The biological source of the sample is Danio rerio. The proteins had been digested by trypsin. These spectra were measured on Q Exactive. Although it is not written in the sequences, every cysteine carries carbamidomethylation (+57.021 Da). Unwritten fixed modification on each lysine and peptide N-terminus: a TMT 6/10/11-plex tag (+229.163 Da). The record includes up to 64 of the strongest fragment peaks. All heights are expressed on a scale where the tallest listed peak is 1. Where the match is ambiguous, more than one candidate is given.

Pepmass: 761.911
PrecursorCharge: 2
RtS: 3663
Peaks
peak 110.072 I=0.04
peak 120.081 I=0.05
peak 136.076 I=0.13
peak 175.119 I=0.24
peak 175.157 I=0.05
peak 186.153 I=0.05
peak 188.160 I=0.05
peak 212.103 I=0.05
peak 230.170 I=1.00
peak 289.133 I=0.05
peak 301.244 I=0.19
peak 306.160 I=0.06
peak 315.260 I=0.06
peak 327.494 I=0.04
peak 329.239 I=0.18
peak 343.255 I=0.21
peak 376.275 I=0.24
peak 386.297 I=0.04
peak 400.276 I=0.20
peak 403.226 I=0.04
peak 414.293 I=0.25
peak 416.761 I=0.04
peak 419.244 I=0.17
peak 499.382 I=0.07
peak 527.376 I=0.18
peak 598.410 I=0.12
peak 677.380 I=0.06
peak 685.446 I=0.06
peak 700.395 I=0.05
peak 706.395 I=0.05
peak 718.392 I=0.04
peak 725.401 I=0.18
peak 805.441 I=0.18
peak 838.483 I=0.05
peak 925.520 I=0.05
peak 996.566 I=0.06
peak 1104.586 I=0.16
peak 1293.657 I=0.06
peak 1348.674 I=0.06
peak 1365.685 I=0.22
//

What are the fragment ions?
230.170 = cleaved tag | 175.119 = y1 | 400.276 = b2 | 301.244 = a1 | 805.441 = b5 | 329.239 = b1 | 419.244 = y3 | 1104.586 = b8 | 136.076 = imm(Y) | 677.380 = b4 | 306.160 = y2 | 289.133 = y2-NH3 | 718.392 = y6

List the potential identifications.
{"VAYNQIADIMR": "very strong"}

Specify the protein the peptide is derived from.
Myosin, light chain 1, alkali; skeletal, fast (myl1, Q6P0G6), residues 66 to 76.

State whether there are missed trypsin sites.
No site was missed.

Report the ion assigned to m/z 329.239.
m/z 329.239 is labelled b1, which refers to the first residue (V), charge 1+.

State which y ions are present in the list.
y1, y2, y3 and y6.